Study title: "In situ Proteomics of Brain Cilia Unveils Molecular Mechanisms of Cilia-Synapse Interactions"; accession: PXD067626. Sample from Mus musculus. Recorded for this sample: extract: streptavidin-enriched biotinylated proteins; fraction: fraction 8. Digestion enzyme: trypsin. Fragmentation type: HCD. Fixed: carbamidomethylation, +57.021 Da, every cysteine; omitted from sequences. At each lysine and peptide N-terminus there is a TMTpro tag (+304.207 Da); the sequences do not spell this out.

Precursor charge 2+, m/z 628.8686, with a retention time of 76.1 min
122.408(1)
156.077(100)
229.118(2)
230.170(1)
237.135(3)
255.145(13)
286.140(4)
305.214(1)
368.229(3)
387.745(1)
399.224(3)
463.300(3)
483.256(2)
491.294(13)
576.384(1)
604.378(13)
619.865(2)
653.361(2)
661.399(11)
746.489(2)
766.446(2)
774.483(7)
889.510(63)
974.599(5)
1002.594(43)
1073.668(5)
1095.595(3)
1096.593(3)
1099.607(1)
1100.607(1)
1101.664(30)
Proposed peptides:
  WIGLDLVH	0.99
Error: -1.8 ppm
Explained intensity: 96%
Protein's organism: Mus musculus
Observed mass: 1255.723 Da
Specificity: one end was not made by the enzyme
Peak annotations: y1 = 156.077; b5 = 889.510; b6 = 1002.594; b7 = 1101.664; b1 = 491.294; b2 = 604.378; y2 = 255.145; b3 = 661.399; b4 = 774.483; a7 = 1073.668; a6 = 974.599; internal GLD = 286.140; y3 = 368.229; y2-18 = 237.135; a1 = 463.300; internal IGLD = 399.224; y6 = 653.361; prec-18^2 = 619.865; a4 = 746.489; internal LD = 229.118; y4 = 483.256; y7 = 766.446; a2 = 576.384; intact tag = 305.214